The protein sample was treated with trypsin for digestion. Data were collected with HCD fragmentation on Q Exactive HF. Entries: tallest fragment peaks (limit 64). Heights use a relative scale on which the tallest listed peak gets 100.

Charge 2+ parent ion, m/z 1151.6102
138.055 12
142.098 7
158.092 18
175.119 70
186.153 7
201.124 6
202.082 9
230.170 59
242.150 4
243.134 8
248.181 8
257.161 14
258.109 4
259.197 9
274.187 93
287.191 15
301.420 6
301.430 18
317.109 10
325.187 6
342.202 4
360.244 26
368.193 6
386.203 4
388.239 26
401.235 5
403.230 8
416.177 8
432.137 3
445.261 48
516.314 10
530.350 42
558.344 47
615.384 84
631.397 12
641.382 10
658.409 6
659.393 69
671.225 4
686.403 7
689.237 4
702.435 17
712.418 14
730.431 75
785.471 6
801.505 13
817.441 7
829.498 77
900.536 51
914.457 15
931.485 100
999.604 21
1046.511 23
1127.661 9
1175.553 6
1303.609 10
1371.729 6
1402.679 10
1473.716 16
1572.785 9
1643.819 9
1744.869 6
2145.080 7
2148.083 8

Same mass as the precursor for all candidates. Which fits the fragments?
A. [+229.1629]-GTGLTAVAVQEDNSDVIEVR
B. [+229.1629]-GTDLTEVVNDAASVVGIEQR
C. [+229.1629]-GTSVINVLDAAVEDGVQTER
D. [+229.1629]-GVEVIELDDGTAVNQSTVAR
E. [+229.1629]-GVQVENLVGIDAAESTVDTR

Pick A, [+229.1629]-GTGLTAVAVQEDNSDVIEVR. Matching the b and y ions to the spectrum gives 25 for A, 3 for B, 5 for C, 2 for D and 2 for E.

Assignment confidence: confident
Fragment assignments: 158.09 y1-NH3; 175.12 y1; 202.08 internal-NS; 230.17 cleaved tag; 242.15 internal-AVA; 243.13 internal-IE; 257.16 y2-NH3; 258.11 internal-QE; 259.20 a1; 274.19 y2; 287.19 b1; 317.11 internal-DNS; 342.20 internal-VIE; 360.24 a2; 386.20 y3-NH3; 388.24 b2; 403.23 y3; 416.18 internal-NSDV; 432.14 internal-DNSD; 445.26 b3; 516.31 y4; 530.35 a4; 558.34 b4; 615.38 y5; 631.40 a5; 641.38 b5-H2O; 659.39 b5; 702.44 a6; 712.42 b6-H2O; 730.43 b6; 801.51 a7; 817.44 y7; 829.50 b7; 900.54 b8; 914.46 y8-NH3; 931.49 y8; 999.60 b9; 1046.51 y9; 1127.66 b10; 1175.55 y10; 1303.61 y11; 1371.73 b12; 1402.68 y12; 1473.72 y13; 1643.82 y15; 1744.87 y16